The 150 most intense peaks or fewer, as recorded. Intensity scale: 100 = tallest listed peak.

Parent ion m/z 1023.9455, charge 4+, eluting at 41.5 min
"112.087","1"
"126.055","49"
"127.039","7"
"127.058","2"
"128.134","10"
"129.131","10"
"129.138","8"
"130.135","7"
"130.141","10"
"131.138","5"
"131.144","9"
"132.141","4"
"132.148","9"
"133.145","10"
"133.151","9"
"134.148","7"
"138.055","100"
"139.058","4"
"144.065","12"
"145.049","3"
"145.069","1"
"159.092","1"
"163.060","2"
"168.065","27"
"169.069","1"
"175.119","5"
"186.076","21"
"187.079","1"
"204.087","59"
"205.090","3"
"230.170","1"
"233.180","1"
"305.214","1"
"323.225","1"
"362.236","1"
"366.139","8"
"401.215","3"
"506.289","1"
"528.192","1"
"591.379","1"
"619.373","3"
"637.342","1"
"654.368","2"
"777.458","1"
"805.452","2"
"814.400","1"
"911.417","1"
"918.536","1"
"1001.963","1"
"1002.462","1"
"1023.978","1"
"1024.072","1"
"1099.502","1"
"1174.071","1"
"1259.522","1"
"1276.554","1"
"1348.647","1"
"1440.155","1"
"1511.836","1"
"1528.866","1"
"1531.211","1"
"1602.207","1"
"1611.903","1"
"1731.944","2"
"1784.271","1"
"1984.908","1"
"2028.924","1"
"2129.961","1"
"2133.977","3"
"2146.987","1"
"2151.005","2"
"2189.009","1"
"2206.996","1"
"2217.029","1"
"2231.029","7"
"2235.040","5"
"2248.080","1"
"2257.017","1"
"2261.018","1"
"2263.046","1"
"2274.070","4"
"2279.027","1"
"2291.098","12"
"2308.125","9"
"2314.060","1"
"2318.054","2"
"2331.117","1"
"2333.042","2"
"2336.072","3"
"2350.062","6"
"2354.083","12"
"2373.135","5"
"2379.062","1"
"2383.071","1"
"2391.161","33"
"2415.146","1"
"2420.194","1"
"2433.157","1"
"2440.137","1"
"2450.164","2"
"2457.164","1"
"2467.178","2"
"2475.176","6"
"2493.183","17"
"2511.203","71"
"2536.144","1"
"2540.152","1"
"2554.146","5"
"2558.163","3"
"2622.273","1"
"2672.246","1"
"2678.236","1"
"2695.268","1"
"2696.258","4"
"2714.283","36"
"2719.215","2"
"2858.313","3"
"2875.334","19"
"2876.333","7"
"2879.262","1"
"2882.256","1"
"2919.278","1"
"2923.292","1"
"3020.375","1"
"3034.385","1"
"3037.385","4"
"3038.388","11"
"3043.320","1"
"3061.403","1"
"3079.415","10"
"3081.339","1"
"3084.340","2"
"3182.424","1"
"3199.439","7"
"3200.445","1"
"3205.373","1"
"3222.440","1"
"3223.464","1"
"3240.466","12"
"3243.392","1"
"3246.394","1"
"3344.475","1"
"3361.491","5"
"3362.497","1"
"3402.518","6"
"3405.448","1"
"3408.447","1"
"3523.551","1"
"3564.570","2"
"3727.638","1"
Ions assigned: 175.119 is y1 | 401.215 is y3 | 654.368 is y5 | 619.373 is b4 | 805.452 is b5 | 918.536 is b6 | 591.379 is a4 | 777.458 is a5 | 138.055 is HexNAc fragment oxonium | 144.065 is HexNAc fragment oxonium | 168.065 is HexNAc-2H2O oxonium | 186.076 is HexNAc-H2O oxonium | 204.087 is HexNAc oxonium | 366.139 is HexHexNAc oxonium | 2308.125 is Y0 | 2511.203 is Y1 | 2714.283 is Y2 | 3038.388 is Y4 | 112.087 is Imm-R-NH3 | 305.214 is tag ion | 128.134 is tag reporter | 129.131 is tag reporter | 129.138 is tag reporter | 130.135 is tag reporter | 130.141 is tag reporter | 131.138 is tag reporter | 131.144 is tag reporter | 132.141 is tag reporter | 132.148 is tag reporter | 133.145 is tag reporter | 133.151 is tag reporter | 134.148 is tag reporter | 139.058 is HexNAc fragment oxonium 13C | 145.069 is HexNAc fragment oxonium 13C | 169.069 is HexNAc-2H2O oxonium 13C | 187.079 is HexNAc-H2O oxonium 13C | 205.090 is HexNAc oxonium 13C
Best candidate: (tmtpro)-GGSLWLN(HexNAc4Hex6)C(cam)STNC(cam)PRPER
Confidence: good
Other contenders: none
Modifications: a TMTpro tag on the N-terminus, an N-glycan of composition HexNAc4Hex6 on N7, carbamidomethylation on C8 and carbamidomethylation on C12
Chemical formula: C158[13C]7H267N33[15N]2O80S2
Mass error: +0.3 ppm
Share of listed intensity explained: 59%
Cleavages seen: 6 of 16
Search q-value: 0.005
Precursor neutral mass: 4091.753 Da

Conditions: The sample under study is from Rattus norvegicus. The sample: material: hippocampus; time: aged (70 weeks old at start); tmt mix: ethanol gavage and water gavage rats; fraction: 3. Proteins were proteolysed with trypsin. The spectra were recorded on Q Exactive HF.